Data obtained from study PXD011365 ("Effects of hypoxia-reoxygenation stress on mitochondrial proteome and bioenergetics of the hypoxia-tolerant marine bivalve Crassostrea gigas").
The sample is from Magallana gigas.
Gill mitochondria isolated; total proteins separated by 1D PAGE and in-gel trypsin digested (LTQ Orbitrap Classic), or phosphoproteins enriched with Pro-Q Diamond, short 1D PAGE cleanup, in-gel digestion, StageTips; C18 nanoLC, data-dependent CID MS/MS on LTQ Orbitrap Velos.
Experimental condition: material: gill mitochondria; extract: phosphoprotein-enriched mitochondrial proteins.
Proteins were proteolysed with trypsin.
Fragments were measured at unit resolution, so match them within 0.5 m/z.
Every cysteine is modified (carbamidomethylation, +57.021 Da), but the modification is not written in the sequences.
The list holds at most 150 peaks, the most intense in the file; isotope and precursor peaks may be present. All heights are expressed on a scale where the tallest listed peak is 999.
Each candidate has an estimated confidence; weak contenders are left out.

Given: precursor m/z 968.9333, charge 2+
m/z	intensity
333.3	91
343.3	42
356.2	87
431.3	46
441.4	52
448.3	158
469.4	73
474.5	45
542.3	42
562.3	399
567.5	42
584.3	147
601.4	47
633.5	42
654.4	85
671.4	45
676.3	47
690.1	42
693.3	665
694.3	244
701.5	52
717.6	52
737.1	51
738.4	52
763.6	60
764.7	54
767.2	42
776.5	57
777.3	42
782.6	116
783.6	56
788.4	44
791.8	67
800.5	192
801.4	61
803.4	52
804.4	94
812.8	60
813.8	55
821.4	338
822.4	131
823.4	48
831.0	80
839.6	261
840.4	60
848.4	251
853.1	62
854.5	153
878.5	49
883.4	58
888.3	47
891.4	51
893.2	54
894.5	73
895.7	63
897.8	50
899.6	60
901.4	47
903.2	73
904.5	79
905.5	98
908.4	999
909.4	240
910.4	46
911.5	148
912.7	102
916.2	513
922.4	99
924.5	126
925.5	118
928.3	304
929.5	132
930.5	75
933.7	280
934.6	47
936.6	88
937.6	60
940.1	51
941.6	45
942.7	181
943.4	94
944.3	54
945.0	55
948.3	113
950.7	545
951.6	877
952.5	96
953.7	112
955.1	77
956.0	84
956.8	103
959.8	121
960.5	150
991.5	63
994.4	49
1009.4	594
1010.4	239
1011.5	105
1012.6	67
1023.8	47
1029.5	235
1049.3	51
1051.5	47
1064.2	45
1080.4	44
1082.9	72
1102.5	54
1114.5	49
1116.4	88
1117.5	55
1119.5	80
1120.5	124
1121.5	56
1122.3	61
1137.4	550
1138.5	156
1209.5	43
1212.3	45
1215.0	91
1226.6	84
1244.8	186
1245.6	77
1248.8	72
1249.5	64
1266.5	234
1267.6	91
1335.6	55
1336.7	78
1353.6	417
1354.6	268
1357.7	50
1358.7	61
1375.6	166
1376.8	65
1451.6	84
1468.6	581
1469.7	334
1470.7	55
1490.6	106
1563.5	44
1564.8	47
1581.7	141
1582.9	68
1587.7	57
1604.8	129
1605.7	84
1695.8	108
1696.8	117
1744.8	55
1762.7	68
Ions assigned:
| m/z | ion |
|---|---|
| 333.3 | y3 |
| 448.3 | y4 |
| 562.3 | y5 |
| 693.3 | y6 |
| 821.4 | y7 |
| 908.4 | y8 |
| 1009.4 | y9 |
| 1137.4 | y10 |
| 1266.5 | y11 |
| 1353.6 | y12 |
| 1468.6 | y13 |
| 1581.7 | y14 |
| 1695.8 | y15 |
| 848.4 | y15²⁺ |
| 356.2 | b3 |
| 469.4 | b4 |
| 584.3 | b5 |
| 671.4 | b6 |
| 800.5 | b7 |
| 1029.5 | b9 |
| 1116.4 | b10 |
| 1375.6 | b12 |
| 1604.8 | b14 |
| 1762.7 | b16 |
| 676.3 | y6-NH3 |
| 803.4 | y7-H2O |
| 804.4 | y7-NH3 |
| 891.4 | y8-NH3 |
| 991.5 | y9-H2O |
| 1119.5 | y10-H2O |
| 1120.5 | y10-NH3 |
| 1249.5 | y11-NH3 |
| 1335.6 | y12-H2O |
| 654.4 | b6-NH3 |
| 911.5 | b8-NH3 |
| 1226.6 | b11-H2O |
| 1357.7 | b12-H2O |
| 1358.7 | b12-NH3 |
| 1587.7 | b14-NH3 |
| 1744.8 | b16-H2O |
| 959.8 | prec-H2O²⁺ |
| 694.3 | y6 M+1 |
| 801.4 | b7 M+1 |
| 822.4 | y7 M+1 |
| 909.4 | y8 M+1 |
| 1010.4 | y9 M+1 |
| 1117.5 | b10 M+1 |
| 1121.5 | y10-NH3 M+1 |
| 1138.5 | y10 M+1 |
| 1267.6 | y11 M+1 |
| 1354.6 | y12 M+1 |
| 1376.8 | b12 M+1 |
| 1469.7 | y13 M+1 |
| 1582.9 | y14 M+1 |
| 1605.7 | b14 M+1 |
| 1696.8 | y15 M+1 |
Putative peptide: LQNIDSEQTSQMNDSAR
Probability correct: 99%
Calculated monoisotopic mass: 1935.8592 Da | Mass error: -3.7 ppm | Explained intensity: 53%